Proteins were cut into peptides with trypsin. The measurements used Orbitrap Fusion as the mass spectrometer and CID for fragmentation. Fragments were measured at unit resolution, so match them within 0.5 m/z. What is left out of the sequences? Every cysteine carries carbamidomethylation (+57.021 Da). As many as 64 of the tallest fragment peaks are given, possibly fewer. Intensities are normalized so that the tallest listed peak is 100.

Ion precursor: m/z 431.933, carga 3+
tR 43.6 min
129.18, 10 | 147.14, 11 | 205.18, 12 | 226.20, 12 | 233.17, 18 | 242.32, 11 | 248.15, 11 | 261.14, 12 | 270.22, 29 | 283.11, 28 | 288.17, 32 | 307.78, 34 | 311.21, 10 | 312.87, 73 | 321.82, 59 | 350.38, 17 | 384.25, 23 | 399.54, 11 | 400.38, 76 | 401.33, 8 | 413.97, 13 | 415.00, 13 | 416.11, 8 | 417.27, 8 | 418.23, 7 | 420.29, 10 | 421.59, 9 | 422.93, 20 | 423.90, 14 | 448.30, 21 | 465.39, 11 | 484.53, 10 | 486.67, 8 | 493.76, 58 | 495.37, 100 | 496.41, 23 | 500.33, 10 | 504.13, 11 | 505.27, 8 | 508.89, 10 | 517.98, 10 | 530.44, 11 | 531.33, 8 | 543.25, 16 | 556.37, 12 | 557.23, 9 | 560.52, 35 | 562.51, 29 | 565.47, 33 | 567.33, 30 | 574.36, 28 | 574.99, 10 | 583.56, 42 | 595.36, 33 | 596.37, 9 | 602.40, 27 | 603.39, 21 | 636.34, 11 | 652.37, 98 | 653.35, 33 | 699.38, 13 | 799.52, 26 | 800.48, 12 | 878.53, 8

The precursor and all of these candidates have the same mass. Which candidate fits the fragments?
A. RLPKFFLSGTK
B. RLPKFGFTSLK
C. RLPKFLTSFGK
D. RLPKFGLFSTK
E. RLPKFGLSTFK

Select B (RLPKFGFTSLK). b and y ions that find a matching peak: 10 for A, 15 for B, 9 for C, 12 for D and 13 for E.

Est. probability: 0.99
Ions assigned:
mz,ion
147.14,y1
448.30,y4
595.36,y5
652.37,y6
799.52,y7
400.38,y7^2+
270.22,b2
495.37,b4
248.15,b4^2+
321.82,b5^2+
699.38,b6
350.38,b6^2+
517.98,b9^2+
574.36,b10^2+
312.87,b5-H2O^2+
465.39,b8-H2O^2+
508.89,b9-H2O^2+
565.47,b10-H2O^2+
129.18,a1
496.41,b4 13C
596.37,y5 13C
653.35,y6 13C
800.48,y7 13C